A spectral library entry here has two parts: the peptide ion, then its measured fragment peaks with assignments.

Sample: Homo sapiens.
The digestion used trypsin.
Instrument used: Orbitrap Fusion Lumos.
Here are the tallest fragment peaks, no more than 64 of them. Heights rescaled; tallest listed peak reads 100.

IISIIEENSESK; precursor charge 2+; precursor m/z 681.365
110.072; 18
120.081; 41
129.103; 88 = y1-H2O+
130.087; 26 = y1-NH3+
136.076; 50
147.113; 66 = y1+
173.129; 28
175.120; 26
186.089; 11
199.109; 14
199.181; 94 = a2+
201.124; 48
207.112; 13
211.539; 17
221.130; 20
227.176; 41 = b2+
231.115; 18
240.098; 14
249.124; 12
258.145; 27
282.182; 51
293.169; 12
296.198; 37 = b3-H2O+
300.193; 43
302.151; 12
310.177; 100
314.208; 25 = b3+
343.235; 13
344.236; 14
349.192; 12
371.231; 49
372.233; 70
381.216; 62
382.218; 86
403.199; 15
404.203; 26
418.218; 16
422.212; 17
480.284; 19
481.287; 41
489.283; 12
490.275; 22
507.306; 22
517.288; 23
535.300; 14
546.307; 15
564.263; 14 = y5+
568.321; 29
659.351; 12
663.403; 26
672.307; 24
672.818; 21
693.304; 17 = y6+
716.411; 25
822.350; 38 = y7+
823.342; 16
830.451; 65
929.525; 17
935.435; 51 = y8+
1008.504; 12
1043.565; 20
1048.511; 13 = y9+
1114.604; 16
1135.553; 69 = y10+
Estimated confidence: 98%